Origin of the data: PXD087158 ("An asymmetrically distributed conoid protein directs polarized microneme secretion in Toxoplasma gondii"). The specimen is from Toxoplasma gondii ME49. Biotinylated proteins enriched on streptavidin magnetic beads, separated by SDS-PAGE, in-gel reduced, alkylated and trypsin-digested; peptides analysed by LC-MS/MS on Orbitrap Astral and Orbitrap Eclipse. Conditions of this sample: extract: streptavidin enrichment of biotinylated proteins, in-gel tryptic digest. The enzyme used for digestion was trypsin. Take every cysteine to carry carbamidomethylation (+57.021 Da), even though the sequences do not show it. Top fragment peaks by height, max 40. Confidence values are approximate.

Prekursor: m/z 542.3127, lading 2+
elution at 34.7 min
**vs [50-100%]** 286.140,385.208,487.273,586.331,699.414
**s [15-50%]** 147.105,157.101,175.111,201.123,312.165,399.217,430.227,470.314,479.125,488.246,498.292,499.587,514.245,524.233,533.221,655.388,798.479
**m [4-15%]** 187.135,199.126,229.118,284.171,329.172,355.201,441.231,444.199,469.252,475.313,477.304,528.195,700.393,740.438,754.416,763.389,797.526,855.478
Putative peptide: GVEVIVGTPGR
Est. probability: 0.90
PTMs: none; Calculated mass: 1082.6084 Da; Explained intensity: 39%; Taxon: Toxoplasma gondii; Measured neutral mass: 1082.611 Da; Order not fixed by the main ion series: G1-E3, V6-R11
Labelled peaks:
ion	m/z
b_3	286.140
y_3-NH3	312.165
b_4	385.208
y_5-H2O	469.252
b_5	498.292
y_6	586.331
y_7	699.414
y_8	798.479